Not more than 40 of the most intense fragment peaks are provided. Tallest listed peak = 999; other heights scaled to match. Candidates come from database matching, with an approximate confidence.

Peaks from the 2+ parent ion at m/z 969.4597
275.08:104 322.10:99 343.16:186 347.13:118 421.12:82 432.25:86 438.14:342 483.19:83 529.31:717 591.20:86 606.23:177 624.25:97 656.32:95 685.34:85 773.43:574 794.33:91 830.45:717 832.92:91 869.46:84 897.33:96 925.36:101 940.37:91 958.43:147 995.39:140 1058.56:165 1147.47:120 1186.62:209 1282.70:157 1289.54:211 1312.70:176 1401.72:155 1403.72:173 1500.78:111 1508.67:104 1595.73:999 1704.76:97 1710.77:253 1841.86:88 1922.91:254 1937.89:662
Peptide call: NC(cam)YVSQQDLGPFPSGIR
Estimated probability: 0.99
Alternative assignments: none found
Formula: C84H128N24O27S; Calculated monoisotopic mass: 1936.9101 Da; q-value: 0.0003; Precursor neutral mass: 1936.905 Da; Residues the ladder does not order: N1-C2, P11-F12, S14-R17
Interpreted peaks:
  275.08 b2
  421.12 b3-NH3
  432.25 y4
  438.14 b3
  529.31 y5
  606.23 b5-H2O
  624.25 b5
  773.43 y7
  830.45 y8
  995.39 b8
  1058.56 y10
  1147.47 b10-H2O
  1186.62 y11
  1401.72 y13
  1500.78 y14

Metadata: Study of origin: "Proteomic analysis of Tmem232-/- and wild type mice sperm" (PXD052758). Material from Mus musculus was analysed. Sample conditions: material: sperm from caudal epididymis; time: 8 weeks old; multiplexed genotypes: Tmem232 knockout and wild type. The enzyme used for digestion was trypsin. Recorded on timsTOF Pro. Fragment peaks have been charge-reduced to 1+ wherever their charge could be determined.